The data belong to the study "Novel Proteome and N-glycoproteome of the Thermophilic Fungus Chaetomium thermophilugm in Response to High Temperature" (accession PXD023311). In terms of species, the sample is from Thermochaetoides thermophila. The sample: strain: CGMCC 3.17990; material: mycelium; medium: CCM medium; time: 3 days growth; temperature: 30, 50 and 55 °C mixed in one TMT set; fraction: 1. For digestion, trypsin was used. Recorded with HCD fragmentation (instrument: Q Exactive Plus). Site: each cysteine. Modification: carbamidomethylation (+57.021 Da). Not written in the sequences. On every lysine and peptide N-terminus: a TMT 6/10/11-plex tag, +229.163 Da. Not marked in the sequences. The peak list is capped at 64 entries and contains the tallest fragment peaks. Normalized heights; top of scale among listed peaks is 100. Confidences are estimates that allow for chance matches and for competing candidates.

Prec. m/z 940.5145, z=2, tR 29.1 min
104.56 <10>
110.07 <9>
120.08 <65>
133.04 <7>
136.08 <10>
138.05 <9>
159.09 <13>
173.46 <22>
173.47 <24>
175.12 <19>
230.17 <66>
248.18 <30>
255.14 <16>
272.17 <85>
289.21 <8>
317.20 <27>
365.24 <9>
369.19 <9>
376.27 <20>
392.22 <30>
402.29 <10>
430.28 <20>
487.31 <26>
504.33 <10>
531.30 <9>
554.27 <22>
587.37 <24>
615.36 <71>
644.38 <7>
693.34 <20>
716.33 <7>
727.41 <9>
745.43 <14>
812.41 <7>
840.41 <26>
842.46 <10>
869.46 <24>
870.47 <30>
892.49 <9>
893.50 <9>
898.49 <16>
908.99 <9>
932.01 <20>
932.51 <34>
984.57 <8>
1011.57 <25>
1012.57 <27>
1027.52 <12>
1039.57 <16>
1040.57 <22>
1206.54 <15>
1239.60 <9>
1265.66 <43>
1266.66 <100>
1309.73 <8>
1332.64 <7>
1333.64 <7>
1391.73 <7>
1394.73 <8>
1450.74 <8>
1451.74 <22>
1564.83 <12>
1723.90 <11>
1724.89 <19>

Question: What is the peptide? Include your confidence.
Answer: SLGQPEGLPSLWNPR (99%)

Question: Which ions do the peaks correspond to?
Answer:
immonium W: 159.09
y1: 175.12
whole tag: 230.17
y2-17: 255.14
y2: 272.17
a1: 289.21
b1: 317.20
y3-17: 369.19
a2: 402.29
b2: 430.28
b3: 487.31
a4: 587.37
b4: 615.36
y7: 869.46
b7: 898.49
precursor-17^2: 932.01
precursor-17^2 M+1: 932.51
b8: 1011.57
b8 M+1: 1012.57
y9: 1039.57
y11: 1265.66
y13: 1450.74